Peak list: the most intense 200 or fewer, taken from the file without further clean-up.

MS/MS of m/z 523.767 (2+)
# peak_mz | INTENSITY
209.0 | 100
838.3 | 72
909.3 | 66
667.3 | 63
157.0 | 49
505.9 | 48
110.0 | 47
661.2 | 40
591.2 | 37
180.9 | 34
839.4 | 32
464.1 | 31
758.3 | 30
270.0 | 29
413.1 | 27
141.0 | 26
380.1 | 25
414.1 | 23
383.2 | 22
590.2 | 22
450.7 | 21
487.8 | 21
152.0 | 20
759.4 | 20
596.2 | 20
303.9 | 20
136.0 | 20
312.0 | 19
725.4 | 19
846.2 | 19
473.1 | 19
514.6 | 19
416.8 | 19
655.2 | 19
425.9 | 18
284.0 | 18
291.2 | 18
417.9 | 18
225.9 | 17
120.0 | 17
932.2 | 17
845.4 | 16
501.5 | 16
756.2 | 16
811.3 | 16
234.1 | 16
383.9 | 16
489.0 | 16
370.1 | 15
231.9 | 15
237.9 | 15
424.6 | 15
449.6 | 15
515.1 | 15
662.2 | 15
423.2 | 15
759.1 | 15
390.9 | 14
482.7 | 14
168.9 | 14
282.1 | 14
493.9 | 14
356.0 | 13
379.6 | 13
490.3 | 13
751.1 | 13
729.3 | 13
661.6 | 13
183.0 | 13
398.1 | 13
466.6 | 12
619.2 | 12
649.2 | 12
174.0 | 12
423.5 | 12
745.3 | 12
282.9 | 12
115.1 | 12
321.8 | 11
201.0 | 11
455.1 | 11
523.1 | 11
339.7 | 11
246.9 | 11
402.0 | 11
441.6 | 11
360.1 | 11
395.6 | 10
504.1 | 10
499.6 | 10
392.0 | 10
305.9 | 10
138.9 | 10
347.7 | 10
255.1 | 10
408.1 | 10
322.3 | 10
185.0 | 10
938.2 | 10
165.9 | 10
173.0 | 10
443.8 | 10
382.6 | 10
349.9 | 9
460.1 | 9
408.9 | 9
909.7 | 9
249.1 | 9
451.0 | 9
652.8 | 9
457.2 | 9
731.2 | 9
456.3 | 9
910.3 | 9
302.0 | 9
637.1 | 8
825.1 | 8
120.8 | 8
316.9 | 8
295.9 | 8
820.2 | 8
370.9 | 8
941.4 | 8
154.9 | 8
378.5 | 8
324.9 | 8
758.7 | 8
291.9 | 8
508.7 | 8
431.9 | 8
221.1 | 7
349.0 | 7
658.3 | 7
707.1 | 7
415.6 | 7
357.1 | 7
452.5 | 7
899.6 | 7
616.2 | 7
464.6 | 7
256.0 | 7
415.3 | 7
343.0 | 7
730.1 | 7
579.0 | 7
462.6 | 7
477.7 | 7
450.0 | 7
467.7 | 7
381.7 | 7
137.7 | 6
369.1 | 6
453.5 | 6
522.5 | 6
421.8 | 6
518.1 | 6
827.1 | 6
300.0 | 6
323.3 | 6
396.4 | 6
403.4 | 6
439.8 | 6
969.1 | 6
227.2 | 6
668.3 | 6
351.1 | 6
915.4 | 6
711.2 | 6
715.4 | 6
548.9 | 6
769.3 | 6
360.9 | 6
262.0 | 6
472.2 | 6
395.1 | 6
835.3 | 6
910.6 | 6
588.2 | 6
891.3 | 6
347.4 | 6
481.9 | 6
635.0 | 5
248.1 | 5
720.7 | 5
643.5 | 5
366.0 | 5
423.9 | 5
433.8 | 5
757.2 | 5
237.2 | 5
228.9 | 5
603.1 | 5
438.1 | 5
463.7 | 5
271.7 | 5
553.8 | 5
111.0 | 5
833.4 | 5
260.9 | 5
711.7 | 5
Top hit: HALEGFTGSK, probability 99%
Mods: none; Theoretical neutral mass: 1045.5193 Da; Backbone bonds with an ion: 7 of 9; Precursor neutral mass: 1045.519 Da
Matched peaks: 120.0 Imm-F, 180.9 a2, 209.0 b2, 234.1 y2, 291.2 y3, 322.3 b3, 423.2 a4, 451.0 b4, 514.6 prec-18^2, 596.2 y6, 655.2 b6, 725.4 y7, 756.2 b7, 757.2 b7 13C, 838.3 y8, 839.4 y8 13C, 909.3 y9

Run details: Sample organism: Cupriavidus necator H16. Cell lysis and trypsin digestion by pressure cycling; nanoLC 240 min on Ultimate 3000 with Orbitrap Fusion Lumos, data-dependent OT-IT acquisition; label-free quantification in Proteome Discoverer. Sample conditions: strain: H16 (ATCC 17699); material: cell pellet; medium: defined minimal medium DSM 55 modified. Protein cleavage by trypsin. For these measurements the instrument was Orbitrap Fusion Lumos. MS2 resolution: low (0.5 m/z tolerance).